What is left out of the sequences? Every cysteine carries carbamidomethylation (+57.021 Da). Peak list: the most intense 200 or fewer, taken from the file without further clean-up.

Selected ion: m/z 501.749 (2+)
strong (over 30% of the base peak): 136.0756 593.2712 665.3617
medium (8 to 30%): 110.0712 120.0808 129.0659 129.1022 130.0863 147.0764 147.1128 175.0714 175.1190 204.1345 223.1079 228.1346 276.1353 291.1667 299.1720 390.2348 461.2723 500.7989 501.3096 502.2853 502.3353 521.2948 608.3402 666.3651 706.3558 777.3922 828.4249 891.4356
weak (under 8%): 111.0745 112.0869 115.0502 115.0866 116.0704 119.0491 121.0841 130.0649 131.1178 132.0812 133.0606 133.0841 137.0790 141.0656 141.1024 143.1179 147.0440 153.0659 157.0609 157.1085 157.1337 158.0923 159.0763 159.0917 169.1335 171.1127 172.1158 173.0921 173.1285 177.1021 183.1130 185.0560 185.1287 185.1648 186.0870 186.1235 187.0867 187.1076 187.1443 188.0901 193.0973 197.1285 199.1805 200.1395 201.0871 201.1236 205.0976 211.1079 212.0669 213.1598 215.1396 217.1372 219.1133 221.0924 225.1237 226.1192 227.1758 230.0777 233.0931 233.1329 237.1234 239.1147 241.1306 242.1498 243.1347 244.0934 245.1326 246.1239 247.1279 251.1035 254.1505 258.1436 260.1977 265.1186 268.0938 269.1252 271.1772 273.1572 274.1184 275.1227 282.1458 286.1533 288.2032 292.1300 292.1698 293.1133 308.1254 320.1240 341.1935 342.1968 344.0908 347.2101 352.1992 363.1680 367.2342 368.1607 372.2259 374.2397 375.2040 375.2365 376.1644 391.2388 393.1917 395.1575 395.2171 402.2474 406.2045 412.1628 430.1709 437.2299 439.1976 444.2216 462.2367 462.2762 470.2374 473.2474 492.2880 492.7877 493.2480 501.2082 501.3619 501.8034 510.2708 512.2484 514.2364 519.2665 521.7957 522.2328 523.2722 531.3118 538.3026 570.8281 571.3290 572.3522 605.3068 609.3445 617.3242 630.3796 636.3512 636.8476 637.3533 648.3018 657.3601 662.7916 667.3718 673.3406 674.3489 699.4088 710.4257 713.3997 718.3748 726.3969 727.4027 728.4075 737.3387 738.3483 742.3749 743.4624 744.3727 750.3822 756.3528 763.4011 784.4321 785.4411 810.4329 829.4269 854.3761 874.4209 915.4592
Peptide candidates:
1. SSYGFAVSGK [99%]
Mods: none
Molecular formula: C45H67N11O15
Calculated mass: 1001.4818 Da
Explained intensity: 45%
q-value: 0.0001
Species: Dehalobacter restrictus
Measured neutral mass: 1001.483 Da
Ion assignments: 136.08 = Y immonium; 665.36 = y(7); 291.17 = y(3); 147.08 = a(2); 129.10 = y(1)-H2O; 828.42 = y(8); 666.37 = y(7) 13C; 461.27 = y(5); 120.08 = F immonium; 147.11 = y(1); 608.34 = y(6); 390.23 = y(4); 175.07 = b(2); 204.13 = y(2); 223.11 = int(SY-CO); 276.14 = int(GFA); 130.09 = y(1)-NH3; 137.08 = Y immonium 13C; 829.43 = y(8) 13C; 143.12 = int(AV-CO); 439.20 = int(YGFA); 320.12 = b(3)-H2O; 221.09 = int(YG); 368.16 = int(YGF); 609.34 = y(6) 13C; 292.17 = y(3) 13C; 171.11 = int(AV); 375.20 = int(GFAV); 193.10 = int(YG-CO); 205.10 = int(GF); 462.28 = y(5) 13C; 186.12 = y(2)-H2O; 915.46 = y(9); 219.11 = int(FA); 258.14 = int(AVS); 187.11 = y(2)-NH3; 391.24 = y(4) 13C; 157.06 = b(2)-H2O; 177.10 = int(GF-CO); 273.16 = y(3)-H2O; 406.20 = y(8)-NH3 2+; 395.16 = b(4); 372.23 = y(4)-H2O; 233.09 = int(SY-H2O); 667.37 = y(7) 13C2; 251.10 = int(SY); 308.13 = int(SYG); 121.08 = F immonium 13C; 172.12 = int(AV) 13C

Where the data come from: The sample was prepared from Dehalobacter restrictus. For digestion, trypsin was used. Note that the data were acquired on Orbitrap Exploris 480 with HCD fragmentation.